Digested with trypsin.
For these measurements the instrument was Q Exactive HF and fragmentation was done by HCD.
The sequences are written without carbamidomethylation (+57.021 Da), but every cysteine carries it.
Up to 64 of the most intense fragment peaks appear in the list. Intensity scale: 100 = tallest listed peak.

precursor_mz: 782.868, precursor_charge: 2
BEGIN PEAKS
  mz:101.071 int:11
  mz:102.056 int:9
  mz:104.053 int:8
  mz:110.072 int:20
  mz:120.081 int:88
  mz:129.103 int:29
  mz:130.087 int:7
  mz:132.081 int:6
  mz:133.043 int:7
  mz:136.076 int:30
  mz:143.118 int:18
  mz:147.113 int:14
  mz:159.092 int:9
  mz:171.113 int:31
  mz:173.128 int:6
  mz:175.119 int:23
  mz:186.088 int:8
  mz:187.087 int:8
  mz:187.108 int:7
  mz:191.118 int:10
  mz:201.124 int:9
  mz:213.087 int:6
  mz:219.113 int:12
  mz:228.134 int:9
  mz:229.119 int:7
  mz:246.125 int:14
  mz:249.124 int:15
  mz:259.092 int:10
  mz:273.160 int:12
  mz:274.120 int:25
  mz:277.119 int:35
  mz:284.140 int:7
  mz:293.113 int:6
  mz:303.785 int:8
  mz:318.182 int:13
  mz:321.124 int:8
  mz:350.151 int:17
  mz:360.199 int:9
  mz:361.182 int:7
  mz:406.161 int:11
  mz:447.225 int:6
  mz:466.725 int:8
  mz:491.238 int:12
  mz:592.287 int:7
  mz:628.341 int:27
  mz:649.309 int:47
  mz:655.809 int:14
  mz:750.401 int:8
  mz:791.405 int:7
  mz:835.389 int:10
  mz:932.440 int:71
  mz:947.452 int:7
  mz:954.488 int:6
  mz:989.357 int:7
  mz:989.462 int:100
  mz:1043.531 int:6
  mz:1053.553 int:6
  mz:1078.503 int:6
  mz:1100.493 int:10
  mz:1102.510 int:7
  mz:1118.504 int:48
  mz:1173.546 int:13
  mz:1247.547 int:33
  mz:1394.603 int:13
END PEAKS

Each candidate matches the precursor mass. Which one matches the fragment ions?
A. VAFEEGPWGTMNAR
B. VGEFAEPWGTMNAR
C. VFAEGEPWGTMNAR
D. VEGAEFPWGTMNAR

The answer is A. Matched b and y ion counts: 15 for A, 8 for B, 12 for C and 9 for D.

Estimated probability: 99%
Fragment annotation:
- y9, 989.462
- imm(F), 120.081
- y8, 932.440
- y10, 1118.504
- y6, 649.309
- FE internal, 277.119
- y11, 1247.547
- b2, 171.113
- y1, 175.119
- a2, 143.118
- FE-CO internal, 249.124
- b3, 318.182
- y12, 1394.603
- AF internal, 219.113
- y4, 491.238
- FEE internal, 406.161
- y10-H2O, 1100.493
- AF-CO internal, 191.118
- y7, 835.389
- EE internal, 259.092
- y3, 360.199
- imm(E), 102.056
- imm(W), 159.092
- NA internal, 186.088
- imm(M), 104.053
- y8 2+, 466.725
- PW internal, 284.140
- y5, 592.287
- b4, 447.225